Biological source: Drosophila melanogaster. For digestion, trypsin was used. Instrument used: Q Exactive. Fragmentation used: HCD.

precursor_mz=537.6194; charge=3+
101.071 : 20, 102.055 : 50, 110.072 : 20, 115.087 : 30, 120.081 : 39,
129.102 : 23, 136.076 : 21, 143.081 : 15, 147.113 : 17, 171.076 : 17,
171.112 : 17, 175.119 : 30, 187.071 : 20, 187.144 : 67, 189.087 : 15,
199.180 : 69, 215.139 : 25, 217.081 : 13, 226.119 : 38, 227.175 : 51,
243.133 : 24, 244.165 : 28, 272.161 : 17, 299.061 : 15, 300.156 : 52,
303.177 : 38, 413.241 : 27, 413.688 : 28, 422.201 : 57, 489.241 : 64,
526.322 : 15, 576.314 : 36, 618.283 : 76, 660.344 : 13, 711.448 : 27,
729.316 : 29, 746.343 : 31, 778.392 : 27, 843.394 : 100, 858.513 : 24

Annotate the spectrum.
immonium Q = 101.071; immonium E = 102.055; internal-LG = 171.112; y1+ = 175.119; internal-GE = 187.071; a2+ = 199.180; internal-EL-CO = 215.139; internal-PQ = 226.119; b2+ = 227.175; internal-EL = 243.133; internal-LGE = 300.156; y2+ = 303.177; internal-LLGE = 413.241; y7-NH3++ = 413.688; y7++ = 422.201; y4+ = 489.241; b5+ = 526.322; y5+ = 618.283; y6-NH3+ = 729.316; y6+ = 746.343; y7+ = 843.394

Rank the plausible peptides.
LLLGELEPQEGEQR, probability 0.99

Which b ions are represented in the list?
b2 and b5.

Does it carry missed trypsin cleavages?
No missed sites.

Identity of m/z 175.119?
The identity of the m/z 175.119 peak is y1+: the last residue (R), charge 1+.

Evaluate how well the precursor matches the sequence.
Using the theoretical m/z of 537.6177, one obtains an error of +3.2 ppm.